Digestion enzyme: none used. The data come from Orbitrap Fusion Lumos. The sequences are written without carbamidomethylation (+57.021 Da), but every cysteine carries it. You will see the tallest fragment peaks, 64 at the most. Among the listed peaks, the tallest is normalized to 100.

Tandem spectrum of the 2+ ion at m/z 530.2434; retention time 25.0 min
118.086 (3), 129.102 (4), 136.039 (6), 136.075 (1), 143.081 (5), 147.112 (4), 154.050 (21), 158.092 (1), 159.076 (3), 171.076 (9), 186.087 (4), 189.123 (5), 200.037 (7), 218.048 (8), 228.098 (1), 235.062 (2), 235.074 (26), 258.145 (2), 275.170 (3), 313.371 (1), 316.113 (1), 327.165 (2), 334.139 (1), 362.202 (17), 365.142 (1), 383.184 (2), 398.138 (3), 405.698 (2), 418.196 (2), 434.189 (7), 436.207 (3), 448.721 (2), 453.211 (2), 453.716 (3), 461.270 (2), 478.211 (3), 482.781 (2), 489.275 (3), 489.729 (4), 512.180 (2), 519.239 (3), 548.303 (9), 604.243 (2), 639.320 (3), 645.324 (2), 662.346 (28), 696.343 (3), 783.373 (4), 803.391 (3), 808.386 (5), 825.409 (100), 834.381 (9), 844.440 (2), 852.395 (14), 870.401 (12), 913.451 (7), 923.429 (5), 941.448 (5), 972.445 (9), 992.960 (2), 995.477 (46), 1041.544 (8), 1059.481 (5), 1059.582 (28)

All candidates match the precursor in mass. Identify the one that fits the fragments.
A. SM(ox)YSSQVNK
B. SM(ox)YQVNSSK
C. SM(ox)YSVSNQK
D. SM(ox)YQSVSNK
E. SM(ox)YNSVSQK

Candidate E, SM(ox)YNSVSQK.

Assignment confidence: confident
Marked peaks: 825.41 y7; 662.35 y6; 235.07 b2; 362.20 y3; 548.30 y5; 171.08 b2-CH4SO; 972.45 y8; 1059.48 precursor; 808.39 y7-NH3; 147.11 y1; 129.10 y1-H2O; 398.14 b3; 478.21 y8-NH3++; 275.17 y2; 258.15 y2-NH3; 461.27 y4; 645.32 y6-NH3; 512.18 b4; 334.14 b3-CH4SO; 365.14 YNS internal; 136.08 immonium Y